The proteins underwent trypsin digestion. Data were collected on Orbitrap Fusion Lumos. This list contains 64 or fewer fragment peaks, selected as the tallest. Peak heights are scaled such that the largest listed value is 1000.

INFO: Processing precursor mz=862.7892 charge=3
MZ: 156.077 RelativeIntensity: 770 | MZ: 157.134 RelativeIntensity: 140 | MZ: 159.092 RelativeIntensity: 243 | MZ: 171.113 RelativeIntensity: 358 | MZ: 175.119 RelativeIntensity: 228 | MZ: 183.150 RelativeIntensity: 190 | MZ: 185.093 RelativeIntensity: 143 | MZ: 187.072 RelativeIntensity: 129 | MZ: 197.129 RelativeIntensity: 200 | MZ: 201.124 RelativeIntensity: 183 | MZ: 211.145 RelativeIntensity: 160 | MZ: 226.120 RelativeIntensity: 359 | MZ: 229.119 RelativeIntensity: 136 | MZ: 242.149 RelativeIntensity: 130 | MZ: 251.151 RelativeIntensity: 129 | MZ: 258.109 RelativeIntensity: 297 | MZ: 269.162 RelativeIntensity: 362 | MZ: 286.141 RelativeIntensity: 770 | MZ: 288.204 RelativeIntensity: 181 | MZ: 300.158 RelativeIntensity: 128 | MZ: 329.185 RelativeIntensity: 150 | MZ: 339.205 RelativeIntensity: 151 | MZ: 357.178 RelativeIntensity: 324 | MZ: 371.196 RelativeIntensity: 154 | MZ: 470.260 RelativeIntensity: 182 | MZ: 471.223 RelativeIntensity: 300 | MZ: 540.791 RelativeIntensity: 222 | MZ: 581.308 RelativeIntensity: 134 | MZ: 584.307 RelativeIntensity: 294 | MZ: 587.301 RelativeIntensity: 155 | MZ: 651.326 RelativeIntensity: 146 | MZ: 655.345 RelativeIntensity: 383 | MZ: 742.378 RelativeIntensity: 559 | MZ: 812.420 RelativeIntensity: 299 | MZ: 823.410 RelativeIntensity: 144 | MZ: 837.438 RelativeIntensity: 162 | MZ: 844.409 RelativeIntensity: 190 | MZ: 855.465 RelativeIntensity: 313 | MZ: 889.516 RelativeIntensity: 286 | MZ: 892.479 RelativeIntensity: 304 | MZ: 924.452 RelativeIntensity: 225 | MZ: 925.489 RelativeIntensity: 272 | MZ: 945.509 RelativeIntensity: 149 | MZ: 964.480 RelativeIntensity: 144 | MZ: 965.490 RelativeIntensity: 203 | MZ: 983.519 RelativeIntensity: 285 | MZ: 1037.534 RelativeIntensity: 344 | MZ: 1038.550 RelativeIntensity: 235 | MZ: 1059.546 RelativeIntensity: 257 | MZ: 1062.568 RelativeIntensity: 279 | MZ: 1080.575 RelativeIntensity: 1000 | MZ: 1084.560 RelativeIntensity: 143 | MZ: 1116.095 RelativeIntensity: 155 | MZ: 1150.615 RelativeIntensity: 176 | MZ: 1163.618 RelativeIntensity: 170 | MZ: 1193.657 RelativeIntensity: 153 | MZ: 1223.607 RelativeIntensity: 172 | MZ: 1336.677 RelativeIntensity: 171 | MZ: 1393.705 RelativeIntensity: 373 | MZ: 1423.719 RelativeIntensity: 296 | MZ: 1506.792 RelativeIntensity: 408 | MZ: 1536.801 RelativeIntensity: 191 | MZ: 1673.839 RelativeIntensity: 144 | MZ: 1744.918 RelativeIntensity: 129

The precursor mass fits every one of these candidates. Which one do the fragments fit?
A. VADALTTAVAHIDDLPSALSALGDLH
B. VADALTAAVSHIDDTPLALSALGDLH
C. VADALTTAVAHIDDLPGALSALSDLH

VADALTTAVAHIDDLPGALSALSDLH, option C. The counts of b and y ions that match are 17 for A, 6 for B and 22 for C.

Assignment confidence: 0.99
Annotated peaks: {"156.077": "y1", "269.162": "y2", "471.223": "y4", "584.307": "y5", "655.345": "y6", "742.378": "y7", "855.465": "y8", "983.519": "y10", "1080.575": "y11", "540.791": "y11++", "1193.657": "y12", "1423.719": "y14", "1536.801": "y15", "1673.839": "y16", "837.438": "y16++", "1744.918": "y17", "171.113": "b2", "286.141": "b3", "357.178": "b4", "470.260": "b5", "1393.705": "b14", "1506.792": "b15", "251.151": "y2-H2O", "1062.568": "y11-H2O", "329.185": "a4", "183.150": "internal-LP-CO", "187.072": "internal-AD", "201.124": "internal-LS", "211.145": "internal-LP", "226.120": "internal-PGA", "229.119": "internal-ID", "242.149": "internal-AVA", "258.109": "internal-ADA", "300.158": "internal-DAL", "339.205": "internal-LPGA", "371.196": "internal-ADAL"}